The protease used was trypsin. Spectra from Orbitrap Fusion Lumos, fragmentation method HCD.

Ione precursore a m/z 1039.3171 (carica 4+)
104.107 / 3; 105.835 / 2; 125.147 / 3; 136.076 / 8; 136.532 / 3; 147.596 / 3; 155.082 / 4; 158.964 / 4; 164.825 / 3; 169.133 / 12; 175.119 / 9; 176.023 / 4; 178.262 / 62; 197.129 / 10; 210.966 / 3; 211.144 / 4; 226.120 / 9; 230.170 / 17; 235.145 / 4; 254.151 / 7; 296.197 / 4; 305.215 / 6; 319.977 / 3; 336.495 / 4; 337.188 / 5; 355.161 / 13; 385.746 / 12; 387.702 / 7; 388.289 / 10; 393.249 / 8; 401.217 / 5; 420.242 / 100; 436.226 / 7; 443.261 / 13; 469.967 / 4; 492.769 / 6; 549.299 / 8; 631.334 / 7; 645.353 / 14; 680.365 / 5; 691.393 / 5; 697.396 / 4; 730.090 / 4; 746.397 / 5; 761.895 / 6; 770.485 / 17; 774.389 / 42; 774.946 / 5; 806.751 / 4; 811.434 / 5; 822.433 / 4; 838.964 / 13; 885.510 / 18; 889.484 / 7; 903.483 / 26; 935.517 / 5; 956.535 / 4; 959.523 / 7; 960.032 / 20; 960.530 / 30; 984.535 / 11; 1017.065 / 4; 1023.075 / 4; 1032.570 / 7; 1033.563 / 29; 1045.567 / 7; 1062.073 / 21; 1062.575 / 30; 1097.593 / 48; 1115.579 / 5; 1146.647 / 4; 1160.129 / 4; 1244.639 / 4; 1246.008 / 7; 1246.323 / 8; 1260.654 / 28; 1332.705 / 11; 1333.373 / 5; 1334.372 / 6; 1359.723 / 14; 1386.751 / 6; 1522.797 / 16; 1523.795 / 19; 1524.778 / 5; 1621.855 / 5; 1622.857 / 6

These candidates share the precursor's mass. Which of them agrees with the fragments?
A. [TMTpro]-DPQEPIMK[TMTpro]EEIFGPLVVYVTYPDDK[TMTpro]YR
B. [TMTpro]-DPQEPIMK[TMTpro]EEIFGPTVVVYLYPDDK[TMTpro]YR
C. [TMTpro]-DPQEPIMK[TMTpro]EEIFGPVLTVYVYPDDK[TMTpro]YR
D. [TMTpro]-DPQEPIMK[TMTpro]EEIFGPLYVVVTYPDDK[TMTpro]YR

Result: C, [TMTpro]-DPQEPIMK[TMTpro]EEIFGPVLTVYVYPDDK[TMTpro]YR.

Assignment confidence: 99%
Annotation: 136.076 is imm(Y), 155.082 is internal GP, 169.133 is internal PV-CO, 175.119 is y1, 197.129 is internal PV, 211.144 is internal PI, 226.120 is internal PQ, 254.151 is internal GPV, 305.215 is cleaved tag, 355.161 is internal PQE, 385.746 is y3(2+), 401.217 is internal FGPV, 420.242 is b1, 443.261 is y4(2+), 549.299 is y6(2+), 645.353 is b3, 680.365 is y8(2+), 691.393 is internal K[TMTpro]EE, 746.397 is a4, 761.895 is y9(2+), 770.485 is y3, 774.389 is b4, 811.434 is y10(2+), 822.433 is internal MK[TMTpro]EE, 838.964 is b9(2+), 885.510 is y4, 903.483 is b10(2+), 956.535 is a6, 959.523 is y13-NH3(2+), 960.032 is b11(2+), 960.530 is b11(2+) iso1, 984.535 is b6, 1032.570 is internal PIMK[TMTpro]EE, 1033.563 is b12(2+), 1062.073 is b13(2+), 1062.575 is b13(2+) iso1, 1097.593 is y6, 1115.579 is b7, 1160.129 is b15(2+), 1260.654 is y7, 1359.723 is y8, 1522.797 is y9, 1523.795 is y9 iso1, 1621.855 is y10, 1622.857 is y10 iso1